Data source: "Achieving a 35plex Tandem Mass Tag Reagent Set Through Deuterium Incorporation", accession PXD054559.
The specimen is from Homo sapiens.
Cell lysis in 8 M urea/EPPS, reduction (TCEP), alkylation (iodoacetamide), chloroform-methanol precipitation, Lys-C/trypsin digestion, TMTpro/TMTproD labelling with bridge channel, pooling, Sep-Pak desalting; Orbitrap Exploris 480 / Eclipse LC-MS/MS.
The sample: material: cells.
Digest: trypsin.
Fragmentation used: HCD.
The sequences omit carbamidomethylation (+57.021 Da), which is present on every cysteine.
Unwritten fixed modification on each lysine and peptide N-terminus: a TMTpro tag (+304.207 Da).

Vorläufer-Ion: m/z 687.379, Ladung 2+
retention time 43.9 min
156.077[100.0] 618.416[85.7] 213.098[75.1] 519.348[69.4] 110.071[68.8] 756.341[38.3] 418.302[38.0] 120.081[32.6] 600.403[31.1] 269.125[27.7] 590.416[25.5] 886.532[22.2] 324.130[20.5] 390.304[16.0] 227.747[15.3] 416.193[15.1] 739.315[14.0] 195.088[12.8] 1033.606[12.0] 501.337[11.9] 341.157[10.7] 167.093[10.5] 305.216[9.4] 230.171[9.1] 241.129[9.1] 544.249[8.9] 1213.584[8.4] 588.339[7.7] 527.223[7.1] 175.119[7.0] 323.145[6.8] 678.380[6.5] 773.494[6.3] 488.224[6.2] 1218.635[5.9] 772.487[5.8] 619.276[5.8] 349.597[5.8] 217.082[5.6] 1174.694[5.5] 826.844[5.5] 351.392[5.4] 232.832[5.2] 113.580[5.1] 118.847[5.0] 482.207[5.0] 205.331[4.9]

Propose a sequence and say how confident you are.
- ITVPGNFQGH [99%]

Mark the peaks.
imm H = 110.071 | imm F = 120.081 | y1 = 156.077 | y2-H2O = 195.088 | y2 = 213.098 | internal-PGN = 269.125 | whole tag = 305.216 | y3-H2O = 323.145 | y3-NH3 = 324.130 | y3 = 341.157 | a1 = 390.304 | internal-PGNF = 416.193 | b1 = 418.302 | y4 = 488.224 | b2-H2O = 501.337 | b2 = 519.348 | internal-PGNFQ = 544.249 | a3 = 590.416 | b3-H2O = 600.403 | b3 = 618.416 | p-H2O^2+ = 678.380 | y7-NH3 = 739.315 | y7 = 756.341 | b5 = 772.487 | b6 = 886.532 | b7 = 1033.606